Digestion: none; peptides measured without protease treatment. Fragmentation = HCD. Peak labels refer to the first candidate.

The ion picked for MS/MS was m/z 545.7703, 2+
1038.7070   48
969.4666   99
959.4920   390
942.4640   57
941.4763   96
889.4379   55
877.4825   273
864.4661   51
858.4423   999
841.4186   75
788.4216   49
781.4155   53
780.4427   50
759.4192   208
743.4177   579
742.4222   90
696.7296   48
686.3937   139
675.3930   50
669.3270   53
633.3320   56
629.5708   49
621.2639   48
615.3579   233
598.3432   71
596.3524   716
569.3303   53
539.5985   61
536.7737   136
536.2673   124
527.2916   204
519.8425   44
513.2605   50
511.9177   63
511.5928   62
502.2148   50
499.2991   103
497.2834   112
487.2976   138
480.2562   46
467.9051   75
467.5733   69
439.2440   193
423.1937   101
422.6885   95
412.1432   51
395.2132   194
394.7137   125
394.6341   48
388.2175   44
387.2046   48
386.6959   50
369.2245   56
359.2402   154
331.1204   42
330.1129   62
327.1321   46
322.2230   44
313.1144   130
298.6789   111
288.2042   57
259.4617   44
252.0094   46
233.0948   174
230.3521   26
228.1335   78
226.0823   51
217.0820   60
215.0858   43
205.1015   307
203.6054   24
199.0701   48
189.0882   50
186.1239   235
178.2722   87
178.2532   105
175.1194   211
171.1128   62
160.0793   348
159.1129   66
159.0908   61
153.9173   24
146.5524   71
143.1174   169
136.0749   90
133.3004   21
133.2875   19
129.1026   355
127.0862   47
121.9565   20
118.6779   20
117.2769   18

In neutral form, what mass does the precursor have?
Taking the proton mass 1.00728 off the m/z and then multiplying by 2 gives 1089.526 Da.

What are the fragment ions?
y1 +R at 175.1194, y2 +L at 288.2042, y3 +A at 359.2402, y4 +Q at 487.2976, y5 +Q at 615.3579, y6 +A at 686.3937, y7 +G at 743.4177, y8 +D at 858.4423, y9 +T at 959.4920, b2 +MT at 233.0948, y8-NH3 at 841.4186, y9-H2O at 941.4763, y9-NH3 at 942.4640, b2-H2O at 215.0858, b3-H2O at 330.1129, a2 at 205.1015

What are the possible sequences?
MTDGAQQALR
Posterior probability: 0.99

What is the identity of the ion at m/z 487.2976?
m/z 487.2976 is y4: the last 4 residues (QALR), charge 1+.

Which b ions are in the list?
b2.

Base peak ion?
That's y8 at m/z 858.4423, in other words the last 8 residues (DGAQQALR), charge 1+.

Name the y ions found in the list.
y1, y2, y3, y4, y5, y6, y7, y8 and y9.